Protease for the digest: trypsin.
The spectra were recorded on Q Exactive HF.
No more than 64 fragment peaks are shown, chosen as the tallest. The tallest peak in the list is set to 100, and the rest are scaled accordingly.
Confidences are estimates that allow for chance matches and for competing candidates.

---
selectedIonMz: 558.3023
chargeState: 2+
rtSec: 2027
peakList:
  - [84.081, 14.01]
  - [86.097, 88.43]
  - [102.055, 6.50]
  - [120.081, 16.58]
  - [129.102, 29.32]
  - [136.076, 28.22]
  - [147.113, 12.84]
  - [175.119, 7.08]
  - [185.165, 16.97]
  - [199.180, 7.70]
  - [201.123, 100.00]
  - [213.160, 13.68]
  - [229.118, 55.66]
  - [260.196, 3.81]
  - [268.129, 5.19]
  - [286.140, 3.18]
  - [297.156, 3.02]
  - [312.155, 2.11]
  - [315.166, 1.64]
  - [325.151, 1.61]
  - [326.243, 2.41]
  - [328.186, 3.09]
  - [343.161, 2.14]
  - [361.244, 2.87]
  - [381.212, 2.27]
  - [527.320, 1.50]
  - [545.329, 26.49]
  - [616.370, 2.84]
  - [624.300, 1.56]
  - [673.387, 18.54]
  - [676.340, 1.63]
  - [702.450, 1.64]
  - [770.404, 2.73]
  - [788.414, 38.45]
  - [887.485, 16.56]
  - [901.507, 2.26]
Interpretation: DLVDGAPSTLK (prob. 99%)
Mods: none
Precursor mass error: +2.7 ppm
Bond coverage: 8 of 10
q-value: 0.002
What each peak is:
147.113 y1
260.196 y2
361.244 y3
545.329 y5
616.370 y6
673.387 y7
788.414 y8
887.485 y9
229.118 b2
328.186 b3
129.102 y1-H2O
527.320 y5-H2O
770.404 y8-H2O
201.123 a2
185.165 int(LV-CO)
213.160 int(LV)
268.129 int(PST-H2O)
286.140 int(PST)
343.161 int(VDGA)
84.081 immonium K-NH3
86.097 immonium L/I